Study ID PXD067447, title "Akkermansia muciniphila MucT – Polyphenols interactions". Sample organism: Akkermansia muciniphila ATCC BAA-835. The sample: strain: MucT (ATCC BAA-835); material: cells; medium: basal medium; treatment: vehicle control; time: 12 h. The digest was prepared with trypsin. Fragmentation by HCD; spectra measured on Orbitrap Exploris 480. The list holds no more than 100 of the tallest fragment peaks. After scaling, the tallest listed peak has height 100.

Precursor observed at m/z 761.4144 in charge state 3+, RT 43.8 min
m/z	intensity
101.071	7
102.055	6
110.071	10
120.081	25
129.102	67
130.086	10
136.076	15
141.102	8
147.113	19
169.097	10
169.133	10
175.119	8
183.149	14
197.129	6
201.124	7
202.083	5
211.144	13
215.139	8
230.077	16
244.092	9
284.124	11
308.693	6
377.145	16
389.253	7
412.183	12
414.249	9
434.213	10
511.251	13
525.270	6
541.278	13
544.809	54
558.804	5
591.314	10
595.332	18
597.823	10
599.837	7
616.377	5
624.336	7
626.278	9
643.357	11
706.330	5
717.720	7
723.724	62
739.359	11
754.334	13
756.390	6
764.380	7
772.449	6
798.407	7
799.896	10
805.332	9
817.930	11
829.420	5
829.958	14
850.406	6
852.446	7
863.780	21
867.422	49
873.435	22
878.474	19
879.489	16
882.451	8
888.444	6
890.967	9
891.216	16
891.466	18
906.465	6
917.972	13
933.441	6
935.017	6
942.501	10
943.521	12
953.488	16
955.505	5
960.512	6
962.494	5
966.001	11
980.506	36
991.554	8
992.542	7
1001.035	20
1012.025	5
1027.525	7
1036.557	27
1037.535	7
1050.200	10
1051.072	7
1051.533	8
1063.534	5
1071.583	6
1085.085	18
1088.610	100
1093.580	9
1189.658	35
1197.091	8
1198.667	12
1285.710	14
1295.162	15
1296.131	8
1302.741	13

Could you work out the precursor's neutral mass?
First m/z − 1.00728, then × 3: 2281.221 Da.

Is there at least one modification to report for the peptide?
No.

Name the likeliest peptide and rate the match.
IPADQVDQLLTPIFDREAIK, high, 90%

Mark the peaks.
y9 at 1088.610, y1-H2O at 129.102, y19+++ at 723.724, y9++ at 544.809, b8 at 867.422, b9 at 980.506, y10 at 1189.658, y18++ at 1036.557, Imm-F at 120.081, y17++ at 1001.035, y1 at 147.113, y7 at 878.474, y10++ at 595.332, y19++ at 1085.085, y15++ at 879.489, y14++ at 829.958, a2 at 183.149, y11-NH3 at 1285.710, b2 at 211.144, internal-PADQV at 511.251, y11 at 1302.741, y16++ at 943.521, internal-PADQ at 412.183, internal-PAD at 284.124, b7 at 739.359, y11-NH3++ at 643.357, internal-PA at 169.097, y1-NH3 at 130.086, internal-PADQVD at 626.278, internal-DQ at 244.092, b10 at 1093.580, internal-PA-CO at 141.102, internal-LT at 215.139, y8 at 991.554, Imm-Q at 101.071, b6 at 624.336, y16-NH3++ at 935.017, y13++ at 772.449, Imm-E at 102.055, internal-LT-H2O at 197.129, b5 at 525.270, y9-NH3 at 1071.583, y5++ at 308.693, b18++ at 1012.025, y5 at 616.377, b9-H2O at 962.494